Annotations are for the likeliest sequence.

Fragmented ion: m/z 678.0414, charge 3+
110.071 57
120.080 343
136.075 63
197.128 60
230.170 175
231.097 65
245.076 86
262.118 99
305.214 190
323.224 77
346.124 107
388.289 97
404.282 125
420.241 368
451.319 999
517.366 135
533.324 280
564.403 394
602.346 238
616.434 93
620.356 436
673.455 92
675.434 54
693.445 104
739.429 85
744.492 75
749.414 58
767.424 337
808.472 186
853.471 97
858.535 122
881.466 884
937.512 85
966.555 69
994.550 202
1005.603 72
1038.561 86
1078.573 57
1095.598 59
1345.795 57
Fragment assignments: 451.32: y1 +K(+304.21), 564.40: y2 +L, 693.45: y3 +E, 808.47: y4 +D, 937.51: y5 +E, 1038.56: y6 +T, 420.24: b1 +(+304.21)-N(+0.98), 533.32: b2 +L, 620.36: b3 +S, 767.42: b4 +F, 881.47: b5 +N, 994.55: b6 +I, 1095.60: b7 +T, 675.43: y3-H2O, 602.35: b3-H2O, 749.41: b4-H2O, 1078.57: b7-NH3, 739.43: a4, 853.47: a5, 966.56: a6, 231.10: int. TE, 245.08: int. ED, 262.12: int. FN, 346.12: int. TED, 120.08: F immonium, 305.21: intact tag
Sequence: (+304.21)-N(+0.98)LSFNITEDELK(+304.21) (0.99)
Modified residues: a TMTpro tag on the N-terminus, deamidation on N1 and a TMTpro tag on K12; Molecular formula: C78[13C]14H148N16[15N]4O30; Calculated mass: 2031.1021 Da; Precursor mass error: +0.1 ppm; Explained intensity: 82%; Cleavages seen: 11 of 11; Protein match: Nucleolin (Ncl, P09405); Order not fixed by the main ion series: none

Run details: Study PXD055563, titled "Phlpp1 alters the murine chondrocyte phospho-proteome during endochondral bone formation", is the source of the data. The specimen is from Mus musculus. Sample conditions: material: chondrocytes; extract: total protein (unenriched); fraction: 11. The sample was digested using trypsin. Run on Orbitrap Fusion Lumos.